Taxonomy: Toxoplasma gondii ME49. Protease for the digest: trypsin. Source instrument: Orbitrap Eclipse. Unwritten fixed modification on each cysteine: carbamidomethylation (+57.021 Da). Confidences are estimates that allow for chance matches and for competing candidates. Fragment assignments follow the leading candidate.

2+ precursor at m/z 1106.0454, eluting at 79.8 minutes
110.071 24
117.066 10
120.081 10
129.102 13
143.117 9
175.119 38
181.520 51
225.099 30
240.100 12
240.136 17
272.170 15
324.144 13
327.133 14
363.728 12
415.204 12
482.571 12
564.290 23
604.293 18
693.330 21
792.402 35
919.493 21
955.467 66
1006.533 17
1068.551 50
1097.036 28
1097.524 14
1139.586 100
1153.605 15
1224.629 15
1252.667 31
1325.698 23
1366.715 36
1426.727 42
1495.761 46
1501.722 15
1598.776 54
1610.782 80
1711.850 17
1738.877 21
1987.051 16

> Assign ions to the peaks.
{"y1 +R": 175.119, "y9": 919.493, "y10 +S": 1006.533, "y11 +F": 1153.605, "y12 +A": 1224.629, "y13 +T": 1325.698, "y14 +T": 1426.727, "y16 +GD": 1598.776, "y17 +I": 1711.850, "b2 +HS": 225.099, "prec-H2O++": 1097.036, "prec-NH3++": 1097.524, "imm(H)": 110.071, "imm(F)": 120.081}

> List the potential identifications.
HSFQIGDTTAFSPYVSGGIAR [0.99]

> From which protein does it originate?
E1 ubiquitin-activating enzyme (TGME49_290290, S8G8F6), residues 241 to 261.